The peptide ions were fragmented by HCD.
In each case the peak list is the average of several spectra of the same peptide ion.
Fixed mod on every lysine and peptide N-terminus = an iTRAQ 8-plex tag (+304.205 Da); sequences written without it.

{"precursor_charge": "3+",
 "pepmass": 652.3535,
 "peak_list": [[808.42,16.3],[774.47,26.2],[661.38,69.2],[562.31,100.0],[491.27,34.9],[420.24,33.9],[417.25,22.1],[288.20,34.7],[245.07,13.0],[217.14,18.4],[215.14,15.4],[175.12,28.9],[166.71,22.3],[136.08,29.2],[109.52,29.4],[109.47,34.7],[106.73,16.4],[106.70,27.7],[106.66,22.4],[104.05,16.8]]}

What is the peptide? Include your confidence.
DAAVLMIEYIDEIR, 0.99

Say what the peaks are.
562.31 → b3
661.38 → b4
491.27 → b2
288.20 → y2
420.24 → b1
136.08 → imm Y
175.12 → y1
774.47 → b5
417.25 → y3
104.05 → imm M
808.42 → y6
245.07 → int DE

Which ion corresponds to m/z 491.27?
The ion at m/z 491.27 is b2, corresponding to the first 2 residues (DA), charge 1+.

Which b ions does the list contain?
b1, b2, b3, b4 and b5.

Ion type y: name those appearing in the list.
y1, y2, y3 and y6.